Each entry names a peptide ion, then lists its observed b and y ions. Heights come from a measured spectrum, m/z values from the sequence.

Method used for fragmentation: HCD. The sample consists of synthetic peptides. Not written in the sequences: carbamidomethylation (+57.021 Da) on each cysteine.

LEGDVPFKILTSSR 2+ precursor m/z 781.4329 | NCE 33
```text
175.119: 0.06 y_1
243.134: 0.20 b_2
300.155: 0.04 b_3
349.183: 0.03 y_3
402.751: 0.02 y_7(2+)
415.182: 0.28 b_4
450.231: 0.08 y_4
476.285: 0.03 y_8(2+)
514.251: 0.04 b_5
524.811: 0.24 y_9(2+)
563.315: 0.16 y_5
574.345: 0.14 y_10(2+)
660.370: 0.11 y_12(2+)
676.399: 0.17 y_6
724.891: 0.07 y_13(2+)
804.494: 0.11 y_7
951.562: 0.10 y_8
999.551: 0.01 b_9
1048.615: 1.00 y_9
1147.683: 0.07 y_10
1319.732: 0.09 y_12
1448.774: 0.01 y_13
```

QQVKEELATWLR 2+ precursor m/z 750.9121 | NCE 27
```text
175.119: 0.20 y_1
257.124: 0.40 b_2
288.203: 0.07 y_2
356.193: 0.20 b_3
474.282: 0.13 y_3
573.319: 0.33 y_9(2+)
575.330: 0.27 y_4
622.854: 0.27 y_10(2+)
646.367: 0.40 y_5
686.883: 0.07 y_11(2+)
759.451: 0.40 y_6
888.494: 0.60 y_7
1017.536: 1.00 y_8
1145.631: 0.87 y_9
1244.700: 0.60 y_10
```

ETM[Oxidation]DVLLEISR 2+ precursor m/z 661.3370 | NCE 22
```text
175.119: 0.04 y_1
231.098: 0.04 b_2
262.151: 0.22 y_2
375.235: 0.22 y_3
378.133: 0.03 b_3
493.160: 0.04 b_4
504.278: 0.45 y_4
546.292: 0.11 y_9(2+)
592.228: 0.11 b_5
596.816: 0.08 y_10(2+)
617.362: 0.57 y_5
705.312: 0.06 b_6
730.446: 1.00 y_6
818.396: 0.04 b_7
829.514: 0.11 y_7
944.541: 0.20 y_8
947.439: 0.03 b_8
1060.523: 0.02 b_9
1091.577: 0.08 y_9
```

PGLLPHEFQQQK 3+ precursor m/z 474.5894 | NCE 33
```text
147.113: 0.25 y_1
155.081: 0.36 b_2
268.166: 0.47 b_3
275.171: 0.07 y_2
308.184: 0.29 b_6(2+)
372.706: 0.25 b_7(2+)
381.250: 0.32 b_4
403.230: 0.07 y_3
446.240: 0.12 b_8(2+)
472.733: 0.47 y_7(2+)
478.302: 0.37 b_5
510.269: 0.14 b_9(2+)
521.259: 1.00 y_8(2+)
531.289: 0.10 y_4
574.298: 0.03 b_10(2+)
577.801: 0.10 y_9(2+)
615.361: 0.08 b_6
662.854: 0.24 y_11(2+)
678.357: 0.39 y_5
744.404: 0.06 b_7
807.400: 0.48 y_6
891.472: 0.07 b_8
944.458: 0.22 y_7
1019.531: 0.07 b_9
1041.511: 0.52 y_8
```

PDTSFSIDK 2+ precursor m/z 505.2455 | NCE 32
```text
147.113: 0.26 y_1
213.087: 0.55 b_2
262.140: 0.40 y_2
314.135: 0.14 b_3
375.224: 0.14 y_3
401.167: 0.05 b_4
462.256: 0.25 y_4
548.235: 0.02 b_5
609.324: 0.19 y_5
635.267: 0.04 b_6
696.356: 0.30 y_6
797.404: 0.72 y_7
863.378: 0.02 b_8
912.431: 1.00 y_8
```

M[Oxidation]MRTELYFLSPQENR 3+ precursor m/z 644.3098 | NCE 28
```text
175.119: 0.03 y_1
289.162: 0.05 y_2
322.162: 0.48 y_5(2+)
333.141: 0.01 b_5(2+)
365.678: 0.19 y_6(2+)
389.683: 0.05 b_6(2+)
418.204: 0.05 y_3
422.220: 0.01 y_7(2+)
471.215: 0.10 b_7(2+)
495.754: 0.01 y_8(2+)
536.232: 0.04 b_4
544.749: 0.18 b_8(2+)
546.263: 0.10 y_4
601.291: 0.06 b_9(2+)
643.316: 1.00 y_5
665.275: 0.06 b_5
730.348: 0.84 y_6
778.359: 0.18 b_6
843.432: 0.29 y_7
941.422: 0.33 b_7
990.500: 0.13 y_8
1088.490: 0.33 b_8
1153.564: 0.02 y_9
1201.574: 0.07 b_9
1288.606: 0.06 b_10
```

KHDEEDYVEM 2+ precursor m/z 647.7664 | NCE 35
```text
150.058: 1.00 y_1
266.161: 0.29 b_2
279.101: 0.20 y_2
377.654: 0.25 b_6(2+)
381.188: 0.14 b_3
459.185: 0.25 b_7(2+)
508.720: 0.02 b_8(2+)
510.231: 0.09 b_4
573.241: 0.02 b_9(2+)
639.273: 0.18 b_5
754.300: 0.57 b_6
917.364: 0.96 b_7
1016.432: 0.39 b_8
1145.475: 0.11 b_9
```

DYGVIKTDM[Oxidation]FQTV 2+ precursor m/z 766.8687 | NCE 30
```text
118.086: 0.09 y_1
219.134: 0.63 y_2
279.098: 0.41 b_2
336.119: 1.00 b_3
347.193: 0.05 y_3
435.187: 0.49 b_4
548.271: 0.12 b_5
657.805: 0.02 b_11(2+)
708.329: 0.12 b_12(2+)
777.414: 0.06 b_7
892.441: 0.07 b_8
985.466: 0.13 y_8
1039.476: 0.20 b_9
1098.550: 0.19 y_9
1186.545: 0.12 b_10
1254.640: 0.05 y_11
1314.604: 0.09 b_11
```